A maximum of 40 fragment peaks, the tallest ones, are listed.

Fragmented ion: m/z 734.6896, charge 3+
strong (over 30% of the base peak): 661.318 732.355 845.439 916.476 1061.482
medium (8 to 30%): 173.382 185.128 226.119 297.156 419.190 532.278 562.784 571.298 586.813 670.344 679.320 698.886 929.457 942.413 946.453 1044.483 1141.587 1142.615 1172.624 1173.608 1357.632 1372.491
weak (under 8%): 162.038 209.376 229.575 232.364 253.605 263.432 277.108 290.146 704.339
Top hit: IALENEFEDPQALAELEDR
Confidence in the match: very high
Alternatives: none in contention
PTMs: none | Chemical formula: C95H148N24O36 | Explained intensity: 71% | Bond coverage: 11 of 18 | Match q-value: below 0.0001 | Source protein: DNA repair protein RecN (recN, A0A0D8FYB3) | Residues: 261-279 | Order taken from the database: I1-A2, L3-E6, F7-E8, P10-Q11, D18-R19
Ion assignments: 185.128 b2, 226.119 PQ internal, 290.146 y2, 297.156 PQA internal, 419.190 y3, 532.278 y4, 562.784 y10-NH3++, 571.298 y10++, 661.318 y5, 670.344 b6, 732.355 y6, 845.439 y7, 916.476 y8, 946.453 b8, 1061.482 b9, 1141.587 y10, 1357.632 b12

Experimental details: The sample is from Ferrimicrobium acidiphilum DSM 19497. Recorded for this sample: strain: DSM 19497; material: cells. Enzyme used for proteolysis: trypsin. The instrument in this experiment was Orbitrap Fusion; ions were fragmented by HCD.